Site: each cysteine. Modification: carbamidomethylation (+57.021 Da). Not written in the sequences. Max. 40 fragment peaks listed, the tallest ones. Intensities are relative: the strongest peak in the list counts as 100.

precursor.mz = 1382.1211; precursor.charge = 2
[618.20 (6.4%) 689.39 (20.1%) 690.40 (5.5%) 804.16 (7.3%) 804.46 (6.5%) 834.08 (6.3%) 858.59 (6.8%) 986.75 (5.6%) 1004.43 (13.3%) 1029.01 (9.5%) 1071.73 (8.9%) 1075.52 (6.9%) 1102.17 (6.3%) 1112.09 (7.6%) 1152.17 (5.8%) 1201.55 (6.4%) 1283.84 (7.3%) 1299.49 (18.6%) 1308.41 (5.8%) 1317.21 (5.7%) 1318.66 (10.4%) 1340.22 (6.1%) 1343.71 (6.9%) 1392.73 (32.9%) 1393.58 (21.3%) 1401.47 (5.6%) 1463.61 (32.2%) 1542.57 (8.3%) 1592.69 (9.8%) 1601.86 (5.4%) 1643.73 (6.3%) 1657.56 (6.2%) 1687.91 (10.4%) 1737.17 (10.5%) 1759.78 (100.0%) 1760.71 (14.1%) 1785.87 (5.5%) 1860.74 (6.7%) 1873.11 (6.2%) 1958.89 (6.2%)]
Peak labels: 689.39: y6, 804.46: y7, 1004.43: y9 or b9, 1102.17: y20++, 1343.71: a13, 1392.73: y12, 1393.58: y12 M+1, 1463.61: y13, 1759.78: y16, 1760.71: y16 M+1, 1860.74: a17, 1958.89: y18
Putative IDs: {"VDMQSFPAQPAQAPQYEADPAMQSR": "90%"}
Modified residues: none
Calculated monoisotopic mass: 2762.2428 Da
Mass error: -5.5 ppm
Intensity explained: 56%
Backbone bonds with an ion: 7 of 24
Protein's organism: Prymnesium parvum
Neutral mass: 2762.228 Da
Residues whose order the peaks leave open: V1-S5, F6-P7, A8-Q9, P10-Q12, P14-A18, P20-R25

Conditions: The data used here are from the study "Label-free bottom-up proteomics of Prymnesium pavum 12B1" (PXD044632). Organism(s): Prymnesium parvum. Sample conditions: strain: 12B1; material: lyophilized cell pellet; extract: tryptic peptides (urea/SDS lysate). The protease used was trypsin. Precursors were fragmented using CID; instrument: Orbitrap Fusion. MS2 resolution: low (0.5 m/z tolerance).